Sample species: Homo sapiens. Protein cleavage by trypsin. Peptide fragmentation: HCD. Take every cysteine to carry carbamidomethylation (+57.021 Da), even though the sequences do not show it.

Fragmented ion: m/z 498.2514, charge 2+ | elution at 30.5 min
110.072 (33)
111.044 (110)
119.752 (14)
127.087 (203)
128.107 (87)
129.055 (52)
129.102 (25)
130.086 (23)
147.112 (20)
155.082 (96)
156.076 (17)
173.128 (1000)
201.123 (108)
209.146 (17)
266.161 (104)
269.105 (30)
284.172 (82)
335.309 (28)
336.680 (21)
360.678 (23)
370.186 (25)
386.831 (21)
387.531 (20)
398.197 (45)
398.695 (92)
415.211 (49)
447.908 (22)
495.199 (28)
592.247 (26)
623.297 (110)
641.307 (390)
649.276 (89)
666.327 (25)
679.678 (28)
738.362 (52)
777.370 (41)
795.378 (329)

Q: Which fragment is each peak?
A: a(2)+ at 173.128; y(5)+ at 641.307; y(7)+ at 795.378; internal GP-CO at 127.087; y(5)-H2O+ at 623.297; b(2)+ at 201.123; y(2)-H2O+ at 266.161; internal GP at 155.082; y(2)+ at 284.172; y(6)+ at 738.362; y(3)+ at 415.211; y(7)++ at 398.197; y(7)-H2O+ at 777.370; imm. H at 110.072; internal MH at 269.105; internal PEMH at 495.199; y(1)-H2O+ at 129.102; y(6)-H2O++ at 360.678; y(1)-NH3+ at 130.086; y(1)+ at 147.112

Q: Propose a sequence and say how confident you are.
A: SIGPPEMHK, secure